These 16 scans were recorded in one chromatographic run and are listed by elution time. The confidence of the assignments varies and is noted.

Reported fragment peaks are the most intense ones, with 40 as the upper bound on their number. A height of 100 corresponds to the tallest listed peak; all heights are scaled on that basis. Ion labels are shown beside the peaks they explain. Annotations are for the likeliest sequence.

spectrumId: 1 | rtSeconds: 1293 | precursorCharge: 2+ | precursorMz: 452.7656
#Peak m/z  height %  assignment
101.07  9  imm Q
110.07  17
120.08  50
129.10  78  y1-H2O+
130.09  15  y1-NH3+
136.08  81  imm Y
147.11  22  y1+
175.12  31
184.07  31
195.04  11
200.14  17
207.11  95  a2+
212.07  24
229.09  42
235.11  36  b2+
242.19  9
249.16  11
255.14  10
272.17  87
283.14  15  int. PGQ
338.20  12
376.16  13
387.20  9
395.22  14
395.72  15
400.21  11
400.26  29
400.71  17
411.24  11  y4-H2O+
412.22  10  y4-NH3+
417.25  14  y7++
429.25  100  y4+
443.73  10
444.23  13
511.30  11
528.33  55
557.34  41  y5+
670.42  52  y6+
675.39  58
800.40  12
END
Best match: AYIKPGQK [near certain, 99%]
Precursor error: -1.3 ppm; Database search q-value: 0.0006

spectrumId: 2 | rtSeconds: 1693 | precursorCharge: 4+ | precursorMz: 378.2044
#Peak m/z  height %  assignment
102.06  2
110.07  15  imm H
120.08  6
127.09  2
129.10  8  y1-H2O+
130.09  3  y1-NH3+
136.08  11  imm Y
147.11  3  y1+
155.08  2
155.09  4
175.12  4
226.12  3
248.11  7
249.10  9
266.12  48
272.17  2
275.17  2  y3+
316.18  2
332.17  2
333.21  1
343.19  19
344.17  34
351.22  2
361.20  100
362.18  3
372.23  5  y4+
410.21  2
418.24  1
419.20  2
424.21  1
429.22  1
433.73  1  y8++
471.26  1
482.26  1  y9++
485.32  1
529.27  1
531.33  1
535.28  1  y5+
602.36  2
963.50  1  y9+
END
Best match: KPPSHPPPHYPGAK [very likely, 90%]
Precursor error: -0.2 ppm; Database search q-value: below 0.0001

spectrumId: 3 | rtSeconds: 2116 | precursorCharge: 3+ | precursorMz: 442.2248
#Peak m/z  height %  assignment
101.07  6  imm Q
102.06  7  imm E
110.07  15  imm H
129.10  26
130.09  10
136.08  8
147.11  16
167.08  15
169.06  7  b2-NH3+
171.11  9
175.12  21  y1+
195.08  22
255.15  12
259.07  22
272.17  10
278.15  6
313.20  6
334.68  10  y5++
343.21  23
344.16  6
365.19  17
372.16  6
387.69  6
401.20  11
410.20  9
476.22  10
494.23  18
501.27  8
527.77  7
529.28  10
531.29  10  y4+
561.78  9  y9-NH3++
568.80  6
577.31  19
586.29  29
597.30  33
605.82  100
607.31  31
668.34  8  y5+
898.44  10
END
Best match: GQQETLHVQER [very likely, 90%]
Precursor error: -0.4 ppm; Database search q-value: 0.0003
Looks chimeric with: LGVRPSQGGEAPR (3+, m/z 441.91): 171.11 b2+, 272.17 y2+, 343.21 y3+, 529.28 y5+, 586.29 y6+, 898.44 y9+

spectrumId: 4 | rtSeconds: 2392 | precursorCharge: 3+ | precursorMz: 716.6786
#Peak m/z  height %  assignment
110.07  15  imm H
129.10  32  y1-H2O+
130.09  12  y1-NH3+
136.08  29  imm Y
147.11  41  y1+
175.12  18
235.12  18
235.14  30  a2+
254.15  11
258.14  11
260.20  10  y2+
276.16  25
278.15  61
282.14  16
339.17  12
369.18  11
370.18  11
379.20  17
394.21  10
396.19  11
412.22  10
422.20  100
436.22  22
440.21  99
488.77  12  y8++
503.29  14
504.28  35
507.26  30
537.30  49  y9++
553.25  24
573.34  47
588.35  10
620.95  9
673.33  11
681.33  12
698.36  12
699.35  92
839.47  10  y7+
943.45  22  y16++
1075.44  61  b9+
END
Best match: YVDSSHDRDPHQLNSHLK [very likely, 90%]
Precursor error: -0.2 ppm; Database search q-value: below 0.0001

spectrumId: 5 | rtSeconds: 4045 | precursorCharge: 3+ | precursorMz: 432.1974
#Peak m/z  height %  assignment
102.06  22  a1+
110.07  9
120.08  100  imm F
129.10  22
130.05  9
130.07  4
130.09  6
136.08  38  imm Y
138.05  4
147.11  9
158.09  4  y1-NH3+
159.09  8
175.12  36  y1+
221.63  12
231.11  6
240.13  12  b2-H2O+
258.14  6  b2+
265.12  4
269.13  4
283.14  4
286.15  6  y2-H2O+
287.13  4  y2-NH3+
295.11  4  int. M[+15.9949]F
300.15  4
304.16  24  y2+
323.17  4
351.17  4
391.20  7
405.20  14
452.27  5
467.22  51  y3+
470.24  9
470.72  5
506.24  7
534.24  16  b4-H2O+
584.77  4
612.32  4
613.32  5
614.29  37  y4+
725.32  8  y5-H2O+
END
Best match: EKM[+15.9949]FEFYER [near certain, 99%]
Precursor error: +0.3 ppm; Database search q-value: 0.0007

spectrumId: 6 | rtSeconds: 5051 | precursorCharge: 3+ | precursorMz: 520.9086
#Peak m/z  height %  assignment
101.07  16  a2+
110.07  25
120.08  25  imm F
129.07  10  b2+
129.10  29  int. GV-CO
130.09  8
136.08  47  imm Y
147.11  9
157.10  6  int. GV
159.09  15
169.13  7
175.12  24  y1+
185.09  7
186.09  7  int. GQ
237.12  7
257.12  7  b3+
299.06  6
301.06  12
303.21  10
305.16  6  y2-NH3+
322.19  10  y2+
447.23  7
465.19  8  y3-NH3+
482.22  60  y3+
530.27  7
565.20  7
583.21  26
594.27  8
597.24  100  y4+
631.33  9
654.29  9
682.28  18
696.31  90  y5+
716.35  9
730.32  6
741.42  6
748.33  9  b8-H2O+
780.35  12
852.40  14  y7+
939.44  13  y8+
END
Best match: AGQTTYSGVVDC[+57.0215]FR [near certain, 99%]
Precursor error: +0.1 ppm; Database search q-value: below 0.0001

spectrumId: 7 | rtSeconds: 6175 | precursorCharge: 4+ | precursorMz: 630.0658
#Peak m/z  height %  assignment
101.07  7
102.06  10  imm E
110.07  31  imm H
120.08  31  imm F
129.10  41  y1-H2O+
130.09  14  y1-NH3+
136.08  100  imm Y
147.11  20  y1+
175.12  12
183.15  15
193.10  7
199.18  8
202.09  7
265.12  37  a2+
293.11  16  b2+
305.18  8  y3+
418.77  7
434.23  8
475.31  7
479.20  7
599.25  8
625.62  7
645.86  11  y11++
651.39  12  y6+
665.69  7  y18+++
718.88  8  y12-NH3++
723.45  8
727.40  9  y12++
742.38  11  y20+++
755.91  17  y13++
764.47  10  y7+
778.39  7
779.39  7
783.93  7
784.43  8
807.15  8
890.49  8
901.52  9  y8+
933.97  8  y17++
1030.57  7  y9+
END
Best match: YETEKNNGAGYFLEHLAFKGTK [near certain, 99%]
Precursor error: +0.2 ppm; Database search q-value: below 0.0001

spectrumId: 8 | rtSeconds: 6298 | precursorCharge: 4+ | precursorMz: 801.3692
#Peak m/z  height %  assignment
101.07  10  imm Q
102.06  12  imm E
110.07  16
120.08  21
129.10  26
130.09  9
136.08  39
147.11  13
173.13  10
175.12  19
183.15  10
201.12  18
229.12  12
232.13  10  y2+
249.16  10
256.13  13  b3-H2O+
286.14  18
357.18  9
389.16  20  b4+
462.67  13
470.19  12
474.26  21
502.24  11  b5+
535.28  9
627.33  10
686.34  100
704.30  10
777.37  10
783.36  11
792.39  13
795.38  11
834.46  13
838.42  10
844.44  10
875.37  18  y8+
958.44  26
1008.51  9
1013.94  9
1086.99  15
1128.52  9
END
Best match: SSVDIQSPEGGDNSVPLSSIEQTPNEESSNV [toss-up, 60%] or something unlisted [toss-up, 40%]

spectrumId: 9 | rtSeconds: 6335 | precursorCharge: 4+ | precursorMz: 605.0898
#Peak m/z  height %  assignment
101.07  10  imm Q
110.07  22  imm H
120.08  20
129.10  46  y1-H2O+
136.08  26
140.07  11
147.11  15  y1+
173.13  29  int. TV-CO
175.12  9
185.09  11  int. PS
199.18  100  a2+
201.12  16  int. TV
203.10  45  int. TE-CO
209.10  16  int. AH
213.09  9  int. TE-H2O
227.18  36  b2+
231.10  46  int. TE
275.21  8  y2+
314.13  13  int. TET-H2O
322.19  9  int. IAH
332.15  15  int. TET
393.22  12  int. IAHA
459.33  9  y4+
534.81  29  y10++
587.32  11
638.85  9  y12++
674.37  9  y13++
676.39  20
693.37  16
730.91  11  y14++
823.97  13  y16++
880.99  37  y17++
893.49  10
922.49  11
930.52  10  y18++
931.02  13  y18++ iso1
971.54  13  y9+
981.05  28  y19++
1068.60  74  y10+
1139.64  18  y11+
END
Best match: LLTETVNSVIAHAPPSAQEALKK [near certain, 99%]
Precursor error: -1.0 ppm; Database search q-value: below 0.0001

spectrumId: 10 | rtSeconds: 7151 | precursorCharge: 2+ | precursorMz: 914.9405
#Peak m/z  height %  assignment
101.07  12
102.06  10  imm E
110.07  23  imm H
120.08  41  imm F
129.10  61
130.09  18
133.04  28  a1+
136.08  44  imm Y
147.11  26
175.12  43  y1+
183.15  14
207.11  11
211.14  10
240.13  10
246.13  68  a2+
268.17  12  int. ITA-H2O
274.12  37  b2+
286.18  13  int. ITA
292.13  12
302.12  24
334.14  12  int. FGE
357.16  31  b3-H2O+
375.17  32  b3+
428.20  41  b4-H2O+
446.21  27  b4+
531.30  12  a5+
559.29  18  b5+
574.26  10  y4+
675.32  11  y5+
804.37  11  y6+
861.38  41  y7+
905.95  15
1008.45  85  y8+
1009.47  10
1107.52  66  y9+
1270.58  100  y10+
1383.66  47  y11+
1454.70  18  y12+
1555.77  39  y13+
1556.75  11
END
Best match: C[+57.0215]ITALYVFGETHFDR [near certain, 99%]
Precursor error: +2.8 ppm; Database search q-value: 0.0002

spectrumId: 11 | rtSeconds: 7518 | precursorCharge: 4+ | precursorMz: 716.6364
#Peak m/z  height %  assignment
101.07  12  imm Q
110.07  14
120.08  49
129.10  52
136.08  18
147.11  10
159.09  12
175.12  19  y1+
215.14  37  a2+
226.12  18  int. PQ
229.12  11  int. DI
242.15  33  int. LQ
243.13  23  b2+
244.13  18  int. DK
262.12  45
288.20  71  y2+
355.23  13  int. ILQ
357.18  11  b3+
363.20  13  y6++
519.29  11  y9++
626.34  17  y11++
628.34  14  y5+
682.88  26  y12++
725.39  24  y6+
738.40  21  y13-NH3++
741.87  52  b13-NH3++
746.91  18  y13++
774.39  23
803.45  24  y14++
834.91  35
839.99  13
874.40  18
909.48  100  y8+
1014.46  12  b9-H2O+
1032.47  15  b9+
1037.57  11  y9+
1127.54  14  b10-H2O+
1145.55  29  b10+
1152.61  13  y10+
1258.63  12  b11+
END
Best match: IENMEDKATLILQIVDKPSPPQDIR [near certain, 99%]
Precursor error: +0.1 ppm; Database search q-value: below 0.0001

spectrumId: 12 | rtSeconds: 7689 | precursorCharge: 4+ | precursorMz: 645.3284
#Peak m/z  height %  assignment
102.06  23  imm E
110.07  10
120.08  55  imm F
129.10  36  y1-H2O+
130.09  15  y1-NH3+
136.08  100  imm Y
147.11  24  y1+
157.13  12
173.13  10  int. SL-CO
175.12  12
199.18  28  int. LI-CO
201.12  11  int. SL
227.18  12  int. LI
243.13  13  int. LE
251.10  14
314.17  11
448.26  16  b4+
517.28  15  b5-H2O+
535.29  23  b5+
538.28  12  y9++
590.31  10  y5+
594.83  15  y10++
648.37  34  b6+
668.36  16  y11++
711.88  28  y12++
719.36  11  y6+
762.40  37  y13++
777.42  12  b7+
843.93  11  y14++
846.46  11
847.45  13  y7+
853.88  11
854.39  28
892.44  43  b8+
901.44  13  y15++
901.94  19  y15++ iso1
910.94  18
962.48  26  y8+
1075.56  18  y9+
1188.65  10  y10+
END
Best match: KGYVSLEDYTSFLIDKESENIK [near certain, 99%]
Precursor error: -0.2 ppm; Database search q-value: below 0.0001

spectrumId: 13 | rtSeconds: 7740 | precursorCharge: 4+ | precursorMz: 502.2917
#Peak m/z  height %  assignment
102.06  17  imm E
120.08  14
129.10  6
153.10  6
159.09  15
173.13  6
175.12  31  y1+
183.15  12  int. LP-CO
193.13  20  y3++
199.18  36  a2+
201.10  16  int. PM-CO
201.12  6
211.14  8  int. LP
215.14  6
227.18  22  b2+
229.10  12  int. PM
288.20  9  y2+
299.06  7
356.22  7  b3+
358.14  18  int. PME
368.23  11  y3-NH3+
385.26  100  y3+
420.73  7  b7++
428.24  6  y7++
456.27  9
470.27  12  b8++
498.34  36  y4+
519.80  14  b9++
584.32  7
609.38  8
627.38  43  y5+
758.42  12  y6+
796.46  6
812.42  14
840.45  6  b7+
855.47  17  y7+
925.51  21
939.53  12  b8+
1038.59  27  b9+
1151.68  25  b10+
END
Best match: LLEVDNRVVLPMELPIR [near certain, 99%]
Precursor error: -0.9 ppm; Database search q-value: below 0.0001

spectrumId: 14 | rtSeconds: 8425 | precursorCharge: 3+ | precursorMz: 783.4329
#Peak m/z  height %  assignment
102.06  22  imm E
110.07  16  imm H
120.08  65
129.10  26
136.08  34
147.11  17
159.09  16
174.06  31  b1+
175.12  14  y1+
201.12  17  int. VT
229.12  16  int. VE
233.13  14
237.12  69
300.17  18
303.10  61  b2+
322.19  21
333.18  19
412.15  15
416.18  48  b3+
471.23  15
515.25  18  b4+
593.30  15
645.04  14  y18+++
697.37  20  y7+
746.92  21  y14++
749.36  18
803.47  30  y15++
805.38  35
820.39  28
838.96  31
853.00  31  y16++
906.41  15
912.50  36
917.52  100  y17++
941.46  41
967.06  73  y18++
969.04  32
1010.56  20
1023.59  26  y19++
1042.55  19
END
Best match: [+42.0106]-MELVEVLKRGVQQVTGHGGLR [very likely, 90%]
Precursor error: -1.1 ppm; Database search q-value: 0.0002

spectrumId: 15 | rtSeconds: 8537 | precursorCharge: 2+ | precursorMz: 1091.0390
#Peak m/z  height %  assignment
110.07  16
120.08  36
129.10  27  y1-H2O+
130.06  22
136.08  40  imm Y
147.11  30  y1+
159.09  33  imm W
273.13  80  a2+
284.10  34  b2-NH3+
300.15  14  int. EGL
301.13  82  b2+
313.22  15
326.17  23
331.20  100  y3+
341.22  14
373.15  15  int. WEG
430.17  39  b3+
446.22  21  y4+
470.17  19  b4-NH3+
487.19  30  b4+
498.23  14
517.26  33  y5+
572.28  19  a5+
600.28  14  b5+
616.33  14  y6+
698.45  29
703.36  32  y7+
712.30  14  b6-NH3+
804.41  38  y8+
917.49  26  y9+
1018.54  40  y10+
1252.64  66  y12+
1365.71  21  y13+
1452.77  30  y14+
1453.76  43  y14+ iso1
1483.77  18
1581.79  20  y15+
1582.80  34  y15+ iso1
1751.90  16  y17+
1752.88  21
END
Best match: NWEGLESLYATLTSVADPSK [near certain, 99%]
Precursor error: -0.1 ppm; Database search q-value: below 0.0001

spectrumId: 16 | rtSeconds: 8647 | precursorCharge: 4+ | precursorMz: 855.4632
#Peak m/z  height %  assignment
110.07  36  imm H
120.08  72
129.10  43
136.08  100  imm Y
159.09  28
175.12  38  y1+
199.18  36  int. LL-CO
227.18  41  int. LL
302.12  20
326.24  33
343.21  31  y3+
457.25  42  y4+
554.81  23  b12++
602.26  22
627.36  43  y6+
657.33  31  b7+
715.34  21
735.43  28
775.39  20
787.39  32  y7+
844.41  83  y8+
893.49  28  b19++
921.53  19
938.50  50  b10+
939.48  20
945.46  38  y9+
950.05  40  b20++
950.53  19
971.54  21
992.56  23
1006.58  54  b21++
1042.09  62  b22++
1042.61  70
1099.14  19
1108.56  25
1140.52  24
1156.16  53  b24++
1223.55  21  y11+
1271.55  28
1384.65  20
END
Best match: RDLGGSAPLAIGLSVALGHLLAIDYTGC[+57.0215]GINPAR [very likely, 90%]
Precursor error: +1.3 ppm; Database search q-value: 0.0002

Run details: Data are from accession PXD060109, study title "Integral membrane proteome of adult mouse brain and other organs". This one is from Mus musculus. The sample: genotype: wild type; material: heart; extract: integral membrane fraction (carbonate-extracted); time: adult. Cleaved with trypsin.